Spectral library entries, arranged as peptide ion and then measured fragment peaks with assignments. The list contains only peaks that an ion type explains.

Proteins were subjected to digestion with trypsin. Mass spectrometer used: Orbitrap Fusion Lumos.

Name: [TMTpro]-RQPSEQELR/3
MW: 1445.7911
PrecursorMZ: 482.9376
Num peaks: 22
175.119 46 y(1)
231.161 17 b(1)(2+)
271.176 13 y(2)-NH3
286.677 6 b(2)-NH3(2+)
288.203 100 y(2)
295.190 7 b(2)(2+)
305.214 6 cleaved tag
451.755 16 b(5)(2+)
461.315 10 b(1)
515.783 26 b(6)(2+)
545.303 25 y(4)
572.346 27 b(2)-NH3
580.305 43 b(7)(2+)
580.806 56 b(7)(2+) isotope
743.368 9 y(6)-H2O
761.377 23 y(6)
840.424 5 y(7)-H2O
858.430 61 y(7)
968.475 5 y(8)-H2O
969.469 17 y(8)-NH3
986.485 17 y(8)
987.493 18 y(8) isotope
Estimated confidence: 99%

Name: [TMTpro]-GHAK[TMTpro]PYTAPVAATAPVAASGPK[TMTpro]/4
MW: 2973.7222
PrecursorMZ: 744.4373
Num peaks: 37
169.097 3 AP internal
169.133 20 PV-CO internal
197.128 21 PV internal
268.165 40 APV internal
274.690 22 y(2)(2+)
303.201 4 y(3)(2+)
305.214 6 cleaved tag
334.883 4 b(4)(3+)
339.202 17 APVA internal
346.717 3 y(4)(2+)
451.319 22 y(1)
455.271 7 b(7)(3+)
478.949 39 b(8)(3+)
499.294 6 b(2)
501.820 55 b(4)(2+)
544.323 47 b(10)(3+)
548.372 87 y(2)
568.002 62 b(11)(3+)
591.681 31 b(12)(3+)
605.393 64 y(3)
682.402 22 b(7)(2+)
692.425 59 y(4)
708.915 13 b(8)-H2O(2+)
717.920 100 b(8)(2+)
763.462 32 y(5)
815.981 34 b(10)(2+)
834.499 23 y(6)
851.499 32 b(11)(2+)
887.017 27 b(12)(2+)
928.536 35 b(13)-H2O(2+)
937.541 14 b(13)(2+)
964.054 21 b(14)-H2O(2+)
973.061 12 b(14)(2+)
1002.633 10 b(4)
1012.610 3 y(8)-H2O
1030.620 24 y(8)
1434.833 5 b(8)
Estimated confidence: 99%